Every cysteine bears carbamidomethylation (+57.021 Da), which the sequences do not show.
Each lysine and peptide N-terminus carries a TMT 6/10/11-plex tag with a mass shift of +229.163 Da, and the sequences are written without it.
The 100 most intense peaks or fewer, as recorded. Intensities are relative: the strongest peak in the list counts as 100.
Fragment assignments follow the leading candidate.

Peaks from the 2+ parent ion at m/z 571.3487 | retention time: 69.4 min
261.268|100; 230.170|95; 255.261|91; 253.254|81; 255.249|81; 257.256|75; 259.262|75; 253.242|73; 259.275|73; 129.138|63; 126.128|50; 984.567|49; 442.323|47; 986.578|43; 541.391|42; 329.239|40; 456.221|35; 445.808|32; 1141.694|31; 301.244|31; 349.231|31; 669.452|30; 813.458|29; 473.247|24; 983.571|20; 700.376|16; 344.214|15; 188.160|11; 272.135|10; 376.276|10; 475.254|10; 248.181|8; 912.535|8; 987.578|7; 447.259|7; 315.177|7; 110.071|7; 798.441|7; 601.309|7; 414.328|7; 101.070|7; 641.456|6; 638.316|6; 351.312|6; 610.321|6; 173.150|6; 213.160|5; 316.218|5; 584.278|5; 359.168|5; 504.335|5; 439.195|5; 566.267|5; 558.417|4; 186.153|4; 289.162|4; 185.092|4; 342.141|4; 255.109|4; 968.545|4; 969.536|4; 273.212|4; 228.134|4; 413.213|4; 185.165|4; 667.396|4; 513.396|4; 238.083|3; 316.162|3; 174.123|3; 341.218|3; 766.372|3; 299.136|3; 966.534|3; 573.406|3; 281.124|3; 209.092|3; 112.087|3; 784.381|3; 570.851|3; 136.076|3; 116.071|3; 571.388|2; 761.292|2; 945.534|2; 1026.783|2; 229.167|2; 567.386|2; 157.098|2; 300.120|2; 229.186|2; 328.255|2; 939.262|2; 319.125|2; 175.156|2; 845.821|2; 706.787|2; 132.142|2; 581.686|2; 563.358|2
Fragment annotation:
101.070 → immonium Q
112.087 → immonium R-NH3
126.128 → tag reporter
129.138 → tag reporter
230.170 → whole tag
272.135 → y2-NH3
281.124 → internal-PSN-H2O
289.162 → y2
299.136 → internal-PSN
301.244 → a1
329.239 → b1
341.218 → internal-IVQ
359.168 → y3-NH3
414.328 → a2
442.323 → b2
456.221 → y4-NH3
473.247 → y4
513.396 → a3
541.391 → b3
584.278 → y5-NH3
601.309 → y5
641.456 → a4
669.452 → b4
700.376 → y6
813.458 → y7
1141.694 → precursor
Rank 1: VIVQPSNR
Assignment confidence: secure
Mods: only the fixed ones | Calculated monoisotopic mass: 1140.6818 Da | Share of listed intensity explained: 36% | Bond coverage: 5 of 7 | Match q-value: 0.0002 | Protein: Alpha-aminoadipic semialdehyde synthase (MGAL_10B066586, A0A8B6BGG4) | Position in protein: 65-72 | Species: Mytilus galloprovincialis | Precursor neutral mass: 1140.683 Da | Order taken from the database: P5-S6, N7-R8

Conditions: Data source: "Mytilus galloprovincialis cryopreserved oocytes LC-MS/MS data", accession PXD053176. Biological source: Mytilus galloprovincialis. Digestion of the proteins employed trypsin. The mass spectrometer used for acquisition was LTQ Orbitrap Elite.